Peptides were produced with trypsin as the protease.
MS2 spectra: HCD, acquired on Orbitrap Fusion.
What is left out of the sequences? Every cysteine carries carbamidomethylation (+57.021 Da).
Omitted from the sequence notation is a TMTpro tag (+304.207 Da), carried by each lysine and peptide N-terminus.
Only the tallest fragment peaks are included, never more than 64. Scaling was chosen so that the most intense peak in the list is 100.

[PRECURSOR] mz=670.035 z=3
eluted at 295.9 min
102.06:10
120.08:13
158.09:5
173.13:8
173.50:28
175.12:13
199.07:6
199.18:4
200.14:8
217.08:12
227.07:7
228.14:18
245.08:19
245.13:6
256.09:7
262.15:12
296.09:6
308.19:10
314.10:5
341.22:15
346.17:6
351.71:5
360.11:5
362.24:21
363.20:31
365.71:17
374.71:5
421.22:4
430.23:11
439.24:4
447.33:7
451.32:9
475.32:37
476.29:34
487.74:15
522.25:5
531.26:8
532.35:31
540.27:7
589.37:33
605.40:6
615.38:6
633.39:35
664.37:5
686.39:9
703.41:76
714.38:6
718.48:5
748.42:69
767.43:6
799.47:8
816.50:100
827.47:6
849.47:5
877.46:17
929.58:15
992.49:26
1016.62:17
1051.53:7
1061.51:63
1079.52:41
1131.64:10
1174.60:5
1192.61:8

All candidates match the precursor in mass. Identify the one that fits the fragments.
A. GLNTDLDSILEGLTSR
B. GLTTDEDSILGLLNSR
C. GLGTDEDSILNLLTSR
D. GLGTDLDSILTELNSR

C, namely GLGTDEDSILNLLTSR. How many b and y ions match? 7 for A, 4 for B, 19 for C and 7 for D.

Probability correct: 0.99
Fragment ions: 175.12 -> y1, 262.15 -> y2, 363.20 -> y3, 476.29 -> y4, 589.37 -> y5, 703.41 -> y6, 816.50 -> y7, 929.58 -> y8, 1016.62 -> y9, 1131.64 -> y10, 362.24 -> b1, 475.32 -> b2, 532.35 -> b3, 633.39 -> b4, 748.42 -> b5, 877.46 -> b6, 992.49 -> b7, 1079.52 -> b8, 1192.61 -> b9, 158.09 -> y1-NH3, 245.13 -> y2-NH3, 346.17 -> y3-NH3, 686.39 -> y6-NH3, 799.47 -> y7-NH3, 615.38 -> b4-H2O, 1061.51 -> b8-H2O, 1174.60 -> b9-H2O, 447.33 -> a2, 605.40 -> a4, 849.47 -> a6, 1051.53 -> a8, 199.07 -> internal-TD-H2O, 200.14 -> internal-LN-CO, 217.08 -> internal-TD, 227.07 -> internal-DE-H2O, 228.14 -> internal-LN, 245.08 -> internal-DE, 341.22 -> internal-ILN, 360.11 -> internal-DED, 102.06 -> imm E